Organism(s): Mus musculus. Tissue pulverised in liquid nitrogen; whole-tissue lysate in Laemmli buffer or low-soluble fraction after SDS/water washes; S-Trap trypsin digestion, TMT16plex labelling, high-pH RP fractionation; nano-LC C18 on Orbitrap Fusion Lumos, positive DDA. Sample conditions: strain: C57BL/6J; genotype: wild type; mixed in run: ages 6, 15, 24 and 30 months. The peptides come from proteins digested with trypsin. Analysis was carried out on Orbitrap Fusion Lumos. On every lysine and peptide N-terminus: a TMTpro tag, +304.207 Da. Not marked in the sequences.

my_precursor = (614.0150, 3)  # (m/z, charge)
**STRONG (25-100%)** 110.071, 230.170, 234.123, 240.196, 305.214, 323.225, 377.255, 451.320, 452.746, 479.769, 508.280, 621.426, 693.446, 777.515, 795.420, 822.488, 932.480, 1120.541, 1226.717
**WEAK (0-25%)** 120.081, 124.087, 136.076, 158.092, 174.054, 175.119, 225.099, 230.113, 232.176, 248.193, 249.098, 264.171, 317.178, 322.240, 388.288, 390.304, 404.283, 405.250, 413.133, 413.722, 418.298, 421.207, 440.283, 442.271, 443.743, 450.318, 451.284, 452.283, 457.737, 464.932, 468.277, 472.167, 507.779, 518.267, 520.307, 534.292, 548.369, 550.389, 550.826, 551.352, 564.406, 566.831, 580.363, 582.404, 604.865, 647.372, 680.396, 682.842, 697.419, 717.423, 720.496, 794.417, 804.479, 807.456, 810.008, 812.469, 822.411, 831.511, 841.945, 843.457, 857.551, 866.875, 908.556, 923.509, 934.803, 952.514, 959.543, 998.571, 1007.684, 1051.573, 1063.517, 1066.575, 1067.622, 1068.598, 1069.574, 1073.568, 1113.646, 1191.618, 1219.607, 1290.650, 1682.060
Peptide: FVEN(deam)HMGVAVK 0.99
Mods: deamidation on N4 | Molecular formula: C71[13C]14H136N16[15N]4O22S | Mass error: +1.2 ppm | Cleavages seen: 10 of 10 | Species: Mus musculus | Order taken from the database: none
Labelled peaks:
| m/z | ion |
|---|---|
| 110.071 | H immonium |
| 120.081 | F immonium |
| 305.214 | whole tag |
| 451.320 | y1 |
| 452.283 | b1 |
| 457.737 | b5-H2O 2+ |
| 550.389 | y2 |
| 551.352 | b2 |
| 621.426 | y3 |
| 680.396 | b3 |
| 720.496 | y4 |
| 777.515 | y5 |
| 795.420 | b4 |
| 908.556 | y6 |
| 932.480 | b5 |
| 1063.517 | b6 |
| 1120.541 | b7 |
| 1191.618 | a8 |
| 1219.607 | b8 |
| 1290.650 | b9 |